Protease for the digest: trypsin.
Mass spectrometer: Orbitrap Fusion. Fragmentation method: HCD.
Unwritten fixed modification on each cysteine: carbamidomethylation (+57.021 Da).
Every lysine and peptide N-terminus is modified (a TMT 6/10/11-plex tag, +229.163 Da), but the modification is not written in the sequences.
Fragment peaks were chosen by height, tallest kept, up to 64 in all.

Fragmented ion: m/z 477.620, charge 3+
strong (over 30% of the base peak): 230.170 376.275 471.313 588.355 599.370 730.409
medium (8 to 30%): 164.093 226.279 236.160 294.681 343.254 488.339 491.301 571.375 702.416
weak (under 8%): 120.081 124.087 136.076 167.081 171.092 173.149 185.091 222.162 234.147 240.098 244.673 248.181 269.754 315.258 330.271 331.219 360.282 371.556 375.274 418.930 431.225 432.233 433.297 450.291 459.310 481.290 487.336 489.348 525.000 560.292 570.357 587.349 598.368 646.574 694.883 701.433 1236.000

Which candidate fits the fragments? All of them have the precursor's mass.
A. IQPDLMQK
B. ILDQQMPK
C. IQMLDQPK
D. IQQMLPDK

IQQMLPDK, option D. Looking at matched b and y ions, we get 3 for A, 3 for B, 3 for C and 9 for D.

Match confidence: 99%
Fragment matches: y1 = 376.28, y2 = 491.30, y3 = 588.36, y3 2+ = 294.68, y4 = 701.43, b1 = 343.25, b2 = 471.31, b3 = 599.37, b4 = 730.41, a1 = 315.26, a3 = 571.38, a4 = 702.42, cleaved tag = 230.17